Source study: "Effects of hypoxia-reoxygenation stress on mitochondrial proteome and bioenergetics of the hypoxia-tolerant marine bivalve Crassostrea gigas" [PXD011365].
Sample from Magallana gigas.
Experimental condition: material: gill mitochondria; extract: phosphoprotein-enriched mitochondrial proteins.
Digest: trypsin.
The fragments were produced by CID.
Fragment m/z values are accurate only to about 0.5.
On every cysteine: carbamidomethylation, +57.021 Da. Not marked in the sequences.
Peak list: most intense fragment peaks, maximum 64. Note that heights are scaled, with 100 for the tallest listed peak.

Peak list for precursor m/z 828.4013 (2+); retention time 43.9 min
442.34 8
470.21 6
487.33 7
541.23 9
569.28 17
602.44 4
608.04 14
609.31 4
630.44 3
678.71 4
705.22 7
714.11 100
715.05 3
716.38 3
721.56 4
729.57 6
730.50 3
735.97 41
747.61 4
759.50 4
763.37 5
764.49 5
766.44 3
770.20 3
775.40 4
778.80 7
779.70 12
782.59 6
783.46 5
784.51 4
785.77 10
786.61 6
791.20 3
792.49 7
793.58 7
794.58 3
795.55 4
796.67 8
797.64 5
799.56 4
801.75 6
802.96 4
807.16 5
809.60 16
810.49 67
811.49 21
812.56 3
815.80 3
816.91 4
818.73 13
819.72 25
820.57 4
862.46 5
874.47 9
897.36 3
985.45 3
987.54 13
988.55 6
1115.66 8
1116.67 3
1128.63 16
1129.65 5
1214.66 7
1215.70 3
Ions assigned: y13^2 (714.11), precursor-H2O^2 (819.72), y11^2 or b11^2 (608.04), y9 (987.54), y8 (874.47), b5 (541.23), y4 (442.34), y10 (1115.66), y9 13C (988.55), b7 (782.59), b7-H2O (764.49), y7 (759.50), y6 (630.44), y10 13C (1116.67)
Interpretation: NDPDVKIDETSPPTK [probable]
Modifications: none
Elemental formula: C70H114N18O28
Calculated mass: 1654.8050 Da
Error: -10.2 ppm
Cleavages seen: 7 of 14
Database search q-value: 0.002
Protein match: Ig-like domain-containing protein (A0A8W8KSR3)
Protein positions: 17-31
Observed mass: 1654.788 Da
Specificity: one end was not made by the enzyme
Order not shown by the fragments: N1-D2, P3-V5, T10-S11, P12-K15